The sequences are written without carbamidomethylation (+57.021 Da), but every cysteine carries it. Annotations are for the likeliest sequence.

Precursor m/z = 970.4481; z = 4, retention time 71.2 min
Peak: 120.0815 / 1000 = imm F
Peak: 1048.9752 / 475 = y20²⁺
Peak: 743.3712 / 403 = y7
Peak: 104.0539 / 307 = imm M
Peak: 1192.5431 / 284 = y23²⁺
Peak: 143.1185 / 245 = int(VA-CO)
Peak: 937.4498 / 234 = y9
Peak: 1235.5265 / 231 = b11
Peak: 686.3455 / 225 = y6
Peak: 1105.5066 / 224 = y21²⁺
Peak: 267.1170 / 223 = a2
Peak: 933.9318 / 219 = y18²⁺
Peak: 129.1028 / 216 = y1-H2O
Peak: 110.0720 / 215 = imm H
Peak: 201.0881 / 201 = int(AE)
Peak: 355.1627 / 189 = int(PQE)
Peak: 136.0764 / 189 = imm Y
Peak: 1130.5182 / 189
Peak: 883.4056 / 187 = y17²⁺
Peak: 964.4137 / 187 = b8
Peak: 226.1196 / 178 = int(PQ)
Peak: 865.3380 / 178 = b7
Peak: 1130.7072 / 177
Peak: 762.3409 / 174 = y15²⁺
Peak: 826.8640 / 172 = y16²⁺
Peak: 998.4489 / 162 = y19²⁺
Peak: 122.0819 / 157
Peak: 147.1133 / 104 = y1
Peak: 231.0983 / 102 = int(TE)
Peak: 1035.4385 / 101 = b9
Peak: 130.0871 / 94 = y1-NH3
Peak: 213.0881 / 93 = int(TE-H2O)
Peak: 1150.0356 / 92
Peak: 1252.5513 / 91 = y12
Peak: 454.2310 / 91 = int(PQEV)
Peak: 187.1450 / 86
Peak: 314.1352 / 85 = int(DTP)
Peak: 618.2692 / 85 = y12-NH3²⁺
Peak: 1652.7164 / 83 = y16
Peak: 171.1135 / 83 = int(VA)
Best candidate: MYDTPQEVAEAFLSSLTETIEGVDAEDGHGPGEQQK
Confidence in the match: 90%
PTMs: none | Chemical formula: C165H252N42O64S | Calculated monoisotopic mass: 3877.7476 Da | Matched intensity: 91% | Backbone bonds with an ion: 17 of 35 | Protein match: Complement factor B (CFB, P00751) | Protein's organism: Homo sapiens | Order not shown by the fragments: M1-E7, E10-A11, F12-L13, G22-D24, A25-D27, G28-H29, P31-Q35

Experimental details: In terms of species, the sample is from Homo sapiens. The study characterizes chondroitin sulfate linkage and heavy-chain cross-linkage region glycopeptides of the inter-alpha-trypsin inhibitor complex (bikunin) from human plasma, urine and cerebrospinal fluid. Tryptic glycopeptides were enriched by strong anion exchange with stepwise NaCl elution, partially depolymerized with chondroitinase ABC, and analyzed by LC-MS/MS under varying HCD conditions, including sodium adduct analysis and beta elimination. Experimental condition: material: cerebrospinal fluid; extract: strong anion exchange eluate, 0.8 M NaCl, chondroitinase ABC; method: Q Exactive, HCD. Note that fragmentation was by HCD.